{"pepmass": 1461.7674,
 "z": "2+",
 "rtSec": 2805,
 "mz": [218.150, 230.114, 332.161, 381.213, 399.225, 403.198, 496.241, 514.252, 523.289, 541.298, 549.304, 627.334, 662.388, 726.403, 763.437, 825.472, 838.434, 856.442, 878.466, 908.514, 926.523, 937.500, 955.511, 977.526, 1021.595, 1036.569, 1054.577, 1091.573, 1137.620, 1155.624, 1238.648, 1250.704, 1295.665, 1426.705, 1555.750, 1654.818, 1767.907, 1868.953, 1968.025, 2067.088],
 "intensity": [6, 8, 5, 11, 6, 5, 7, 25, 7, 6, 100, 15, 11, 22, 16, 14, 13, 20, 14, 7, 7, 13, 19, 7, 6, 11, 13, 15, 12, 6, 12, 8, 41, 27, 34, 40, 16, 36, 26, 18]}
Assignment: TQPTLSDIVVTLVEMGFNVDTLPAYAK
Confidence: near certain
Formula: C132H212N30O42S
Precursor error: +3.6 ppm
Matched intensity: 91%
Backbone bonds with an ion: 19 of 26
Protein match: Transcription initiation factor TFIID subunit 8 (TAF8, Q7Z7C8)
Location: 86-112
Neutral mass: 2921.520 Da
Order not fixed by the main ion series: T1-Q2, P3-L5, S6-I8, P23-A24, A26-K27
Fragment matches: {"218.150": "y2", "381.213": "y3", "549.304": "y5", "662.388": "y6", "763.437": "y7", "878.466": "y8", "977.526": "y9", "1091.573": "y10", "1238.648": "y11", "1295.665": "y12", "1426.705": "y13", "1555.750": "y14", "1654.818": "y15", "1767.907": "y16", "1868.953": "y17", "1968.025": "y18", "2067.088": "y19", "230.114": "b2", "541.298": "b5", "856.442": "b8", "955.511": "b9", "1054.577": "b10", "1155.624": "b11", "523.289": "b5-H2O", "838.434": "b8-H2O", "937.500": "b9-H2O", "1036.569": "b10-H2O", "1137.620": "b11-H2O", "1250.704": "b12-H2O", "332.161": "int. PAY", "399.225": "int. PTLS", "403.198": "int. PAYA", "514.252": "int. PTLSD", "627.334": "int. PTLSDI"}

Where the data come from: Organism(s): Homo sapiens. Conditions of this sample: strain: HEK293T; material: cells; treatment: MAGED2 wild type bait; genotype: MAGED2 wild type. The peptides come from proteins digested with trypsin. MS/MS fragmentation: HCD.